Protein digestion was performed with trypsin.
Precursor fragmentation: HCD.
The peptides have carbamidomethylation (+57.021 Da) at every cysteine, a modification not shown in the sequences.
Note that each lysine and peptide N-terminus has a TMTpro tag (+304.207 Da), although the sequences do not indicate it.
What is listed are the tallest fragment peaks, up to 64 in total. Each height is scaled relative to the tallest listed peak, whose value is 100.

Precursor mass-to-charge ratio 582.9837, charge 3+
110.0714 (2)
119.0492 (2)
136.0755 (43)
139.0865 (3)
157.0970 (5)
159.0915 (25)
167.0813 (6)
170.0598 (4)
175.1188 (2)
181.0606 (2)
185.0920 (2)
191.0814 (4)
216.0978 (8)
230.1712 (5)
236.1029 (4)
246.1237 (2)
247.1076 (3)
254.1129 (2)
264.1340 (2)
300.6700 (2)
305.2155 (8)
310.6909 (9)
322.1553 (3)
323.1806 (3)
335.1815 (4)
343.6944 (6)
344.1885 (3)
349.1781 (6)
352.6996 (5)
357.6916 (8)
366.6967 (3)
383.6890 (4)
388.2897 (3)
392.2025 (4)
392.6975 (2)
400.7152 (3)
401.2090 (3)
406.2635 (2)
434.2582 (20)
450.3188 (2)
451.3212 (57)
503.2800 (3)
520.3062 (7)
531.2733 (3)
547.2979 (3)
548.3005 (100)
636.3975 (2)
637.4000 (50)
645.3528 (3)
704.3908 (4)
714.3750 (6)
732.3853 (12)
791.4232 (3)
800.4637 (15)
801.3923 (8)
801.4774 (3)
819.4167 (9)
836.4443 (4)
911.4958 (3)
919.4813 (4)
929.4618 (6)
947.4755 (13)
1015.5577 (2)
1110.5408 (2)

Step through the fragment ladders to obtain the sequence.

Given a precursor m/z of 582.9837 and a charge of 3+, the neutral mass equals 1745.929 Da.

We read the y series from the C-terminus, starting from water plus a proton (19.018):
y1 451.3212: +432.3034 = K(+304.21)
y2 637.4000: +186.0788 = W
y3 800.4637: +163.0637 = Y
y5 1015.5577: +215.0940 = maybe N + T, or Q + S; order not shown
Difference between MH+ and the last y ion: 731.38 = a gap of unknown composition

b-ion series, N-terminus onward, starting at 1.007 (a proton):
b1 434.2582: +433.2509 = E with the terminal +304.21
b2 548.3005: +114.0423 = N
b3 645.3528: +97.0523 = P
b4 732.3853: +87.0325 = S
b5 819.4167: +87.0314 = S
b6 947.4755: +128.0588 = Q
b7 1110.5408: +163.0653 = Y
Step from the last b ion to MH+ less water: 618.39 = maybe K(+304.21) + W; order not shown

Answer: the peptide is ENPSSQYWK, with calculated mass 1745.923 Da.

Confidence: 99%
Annotated peaks:
136.08 → immonium Y
157.10 → int. PS-CO
159.09 → immonium W
167.08 → int. PS-H2O
185.09 → int. PS
216.10 → int. SQ
305.22 → tag ion
310.69 → y2-NH3^2
406.26 → a1
434.26 → b1
451.32 → y1
520.31 → a2
531.27 → b2-NH3
548.30 → b2
637.40 → y2
645.35 → b3
704.39 → a4
714.38 → b4-H2O
732.39 → b4
791.42 → a5
800.46 → y3
819.42 → b5
911.50 → y4-NH3
919.48 → a6
929.46 → b6-H2O
947.48 → b6
1015.56 → y5
1110.54 → b7